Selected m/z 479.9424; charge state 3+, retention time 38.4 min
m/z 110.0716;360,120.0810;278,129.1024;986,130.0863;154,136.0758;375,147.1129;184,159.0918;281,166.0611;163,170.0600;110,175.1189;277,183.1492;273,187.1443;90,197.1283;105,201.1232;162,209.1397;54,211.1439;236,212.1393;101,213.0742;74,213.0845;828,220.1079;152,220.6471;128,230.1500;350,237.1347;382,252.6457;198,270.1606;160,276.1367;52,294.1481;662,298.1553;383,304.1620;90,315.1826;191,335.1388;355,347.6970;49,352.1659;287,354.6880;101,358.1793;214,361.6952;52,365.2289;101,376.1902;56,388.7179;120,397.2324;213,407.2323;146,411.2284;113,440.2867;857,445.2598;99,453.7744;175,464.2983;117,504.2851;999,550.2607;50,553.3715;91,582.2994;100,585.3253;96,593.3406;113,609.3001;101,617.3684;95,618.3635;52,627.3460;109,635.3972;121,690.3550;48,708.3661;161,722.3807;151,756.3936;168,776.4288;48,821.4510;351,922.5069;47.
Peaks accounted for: 147.1129: y1 +K, 294.1481: y2 +M[Oxidation], 407.2323: y3 +I, 504.2851: y4 +P, 252.6457: y4 2+, 617.3684: y5 +L, 237.1347: b2 +VH, 365.2289: b3 +K, 464.2983: b4 +V, 593.3406: b5 +E, 708.3661: b6 +D, 354.6880: b6 2+, 821.4510: b7 +L, 411.2284: b7 2+, 129.1024: y1-H2O, 130.0863: y1-NH3, 230.1500: y2-CH4SO, 276.1367: y2-H2O, 440.2867: y4-CH4SO, 220.6471: y4-CH4SO 2+, 553.3715: y5-CH4SO, 690.3550: b6-H2O, 209.1397: a2, 358.1793: internal-PIM[Oxidation], 110.0716: imm. H
Ranking: {"VHKVEDLLPIM[Oxidation]K": "near certain"}
Elemental formula: C65H112N16O18S | Calculated monoisotopic mass: 1436.8061 Da | Mass error: -0.5 ppm | Explained intensity: 51% | Cleavages seen: 10 of 11 | Species: Homo sapiens | Residues whose order the peaks leave open: V1-H2

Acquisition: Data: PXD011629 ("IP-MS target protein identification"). Antibody cross-linked to CNBr-activated Sepharose 4B, pull-down from membrane or nuclear extracts; target band excised from Coomassie-stained SDS-PAGE, in-gel digested; LC-MS/MS on Q Exactive or LTQ Orbitrap Velos. Experimental condition: material: SDS-PAGE gel band of immunoprecipitate; treatment: immunoprecipitation with monoclonal antibody; extract: antibody pull-down, in-gel digest. Proteins were proteolysed with trypsin. The method of fragmentation was HCD.